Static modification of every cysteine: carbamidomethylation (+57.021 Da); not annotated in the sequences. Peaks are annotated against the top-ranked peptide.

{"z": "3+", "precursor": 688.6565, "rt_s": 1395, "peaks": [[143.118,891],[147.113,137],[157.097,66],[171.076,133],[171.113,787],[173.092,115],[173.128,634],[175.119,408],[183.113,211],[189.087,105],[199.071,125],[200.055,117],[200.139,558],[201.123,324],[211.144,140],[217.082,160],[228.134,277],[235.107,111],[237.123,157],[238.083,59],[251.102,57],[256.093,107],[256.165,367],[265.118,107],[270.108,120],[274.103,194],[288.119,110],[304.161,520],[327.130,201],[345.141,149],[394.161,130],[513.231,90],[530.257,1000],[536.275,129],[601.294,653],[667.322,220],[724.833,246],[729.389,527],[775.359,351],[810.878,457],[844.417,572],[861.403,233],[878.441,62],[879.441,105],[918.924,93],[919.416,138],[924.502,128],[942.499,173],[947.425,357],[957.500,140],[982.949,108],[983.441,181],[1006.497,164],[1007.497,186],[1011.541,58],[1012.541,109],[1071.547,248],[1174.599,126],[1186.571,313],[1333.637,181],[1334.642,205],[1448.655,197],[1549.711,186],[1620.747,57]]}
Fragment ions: 143.12 [a2+], 171.11 [b2+], 173.09 [int(TA)], 175.12 [y1+], 189.09 [int(N[Deamidated]T-CO)], 199.07 [int(N[Deamidated]T-H2O)], 200.14 [a3+], 217.08 [int(N[Deamidated]T)], 228.13 [b3+], 256.09 [int(GN[Deamidated]T-H2O)], 270.11 [int(N[Deamidated]TA-H2O)], 274.10 [int(GN[Deamidated]T)], 288.12 [int(N[Deamidated]TA)], 304.16 [y2+], 345.14 [int(AGN[Deamidated]T)], 513.23 [y4-NH3+], 530.26 [y4+], 536.28 [y9++], 601.29 [y5+], 667.32 [y11++], 724.83 [y12++], 729.39 [y6+], 775.36 [y13++], 810.88 [y14++], 844.42 [y7+], 861.40 [y15++], 918.92 [y16++], 947.43 [y17++], 957.50 [y8+], 982.95 [y18++], 1071.55 [y9+], 1186.57 [y10+], 1333.64 [y11+], 1334.64 [y11+ isotope], 1448.66 [y12+], 1549.71 [y13+], 1620.75 [y14+]
Ranked matches:
1) VAGN[Deamidated]TATDFDNIDKAPEER 99%
Calculated monoisotopic mass: 2062.9443 Da; Mass error: +1.6 ppm; Bond coverage: 17 of 18; Species: Roseburia intestinalis; Measured neutral mass: 2062.948 Da; Order taken from the database: P16-E17

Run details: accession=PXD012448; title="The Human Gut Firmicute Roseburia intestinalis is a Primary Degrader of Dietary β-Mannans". The sample was obtained from Roseburia intestinalis L1-82. Mid-exponential cultures; bead-beating lysis, TCA precipitation, SDS-PAGE cut into five slices, in-gel tryptic digestion, C18 ZipTip desalting; nanoLC-MS/MS on Q Exactive; MaxQuant label-free quantification. Conditions of this sample: strain: L1-82; genome: PRJNA30005; medium: YCFA with 0.5% acetylated galactoglucomannan; time: mid-exponential phase. Enzymatic digestion was performed using trypsin. Acquisition details: instrument Q Exactive, fragmentation HCD.